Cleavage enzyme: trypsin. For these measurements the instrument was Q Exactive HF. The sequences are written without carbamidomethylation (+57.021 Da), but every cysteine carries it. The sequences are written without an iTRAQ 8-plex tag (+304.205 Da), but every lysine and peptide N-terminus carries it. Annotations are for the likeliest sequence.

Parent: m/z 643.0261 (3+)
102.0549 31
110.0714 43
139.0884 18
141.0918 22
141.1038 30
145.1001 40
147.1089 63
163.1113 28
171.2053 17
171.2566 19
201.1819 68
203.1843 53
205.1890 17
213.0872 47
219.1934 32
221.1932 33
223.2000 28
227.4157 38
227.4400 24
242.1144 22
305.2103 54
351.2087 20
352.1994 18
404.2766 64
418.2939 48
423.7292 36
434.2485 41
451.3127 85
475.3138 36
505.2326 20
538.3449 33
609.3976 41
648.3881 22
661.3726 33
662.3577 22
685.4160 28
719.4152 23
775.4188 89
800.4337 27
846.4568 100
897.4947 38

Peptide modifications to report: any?
None to report.

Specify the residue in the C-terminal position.
Lysine, K.

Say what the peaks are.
{"451.31": "y1", "538.34": "y2", "685.42": "y3", "800.43": "y4", "897.49": "y5", "404.28": "b1", "475.31": "b2", "661.37": "b4", "775.42": "b5", "846.46": "b6", "102.05": "immonium E", "305.21": "cleaved tag"}

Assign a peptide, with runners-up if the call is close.
VAGENALAPDFSK (99%)

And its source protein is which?
Multimerin-1 (MMRN1, A0A452FPQ0), residues 1069 to 1081.

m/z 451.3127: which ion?
The peak at m/z 451.3127 is assigned to y1, which represents the last residue (K), charge 1+.

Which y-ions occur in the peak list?
y1, y2, y3, y4 and y5.